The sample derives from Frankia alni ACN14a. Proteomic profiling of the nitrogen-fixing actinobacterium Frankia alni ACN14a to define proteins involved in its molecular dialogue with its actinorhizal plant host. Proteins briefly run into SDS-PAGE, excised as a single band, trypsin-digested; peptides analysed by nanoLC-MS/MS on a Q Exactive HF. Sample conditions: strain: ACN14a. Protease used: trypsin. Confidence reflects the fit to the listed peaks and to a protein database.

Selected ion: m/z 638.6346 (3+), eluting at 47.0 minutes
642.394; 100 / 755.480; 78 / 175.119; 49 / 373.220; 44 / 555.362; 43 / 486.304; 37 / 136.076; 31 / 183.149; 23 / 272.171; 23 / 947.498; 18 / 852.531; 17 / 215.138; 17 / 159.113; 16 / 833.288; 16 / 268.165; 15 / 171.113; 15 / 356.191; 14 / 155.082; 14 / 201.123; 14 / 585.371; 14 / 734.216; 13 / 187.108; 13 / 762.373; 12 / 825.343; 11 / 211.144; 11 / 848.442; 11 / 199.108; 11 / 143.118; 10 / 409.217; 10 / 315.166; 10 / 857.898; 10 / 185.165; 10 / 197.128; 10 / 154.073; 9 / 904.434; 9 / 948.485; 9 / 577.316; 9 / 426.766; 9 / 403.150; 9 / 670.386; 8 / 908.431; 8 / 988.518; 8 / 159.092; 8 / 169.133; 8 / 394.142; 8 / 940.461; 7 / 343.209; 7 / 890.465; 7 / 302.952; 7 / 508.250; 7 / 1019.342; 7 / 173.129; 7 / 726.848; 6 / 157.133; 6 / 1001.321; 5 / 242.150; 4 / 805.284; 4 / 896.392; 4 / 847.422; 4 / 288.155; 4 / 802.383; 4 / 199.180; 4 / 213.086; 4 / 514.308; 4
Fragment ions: 175.119 y1 +R; 555.362 y5; 670.386 y6 +D; 890.465 y8 +GY; 947.498 y9 +G; 155.082 b2 +GP; 825.343 b9; 136.076 immonium Y
Candidate peptides:
* GPSQADGPDAAGGYDPLGIR (0.90)
Chemical formula: C81H124N24O30 | Monoisotopic mass: 1912.8915 Da | Explained intensity: 19% | Observed mass: 1912.882 Da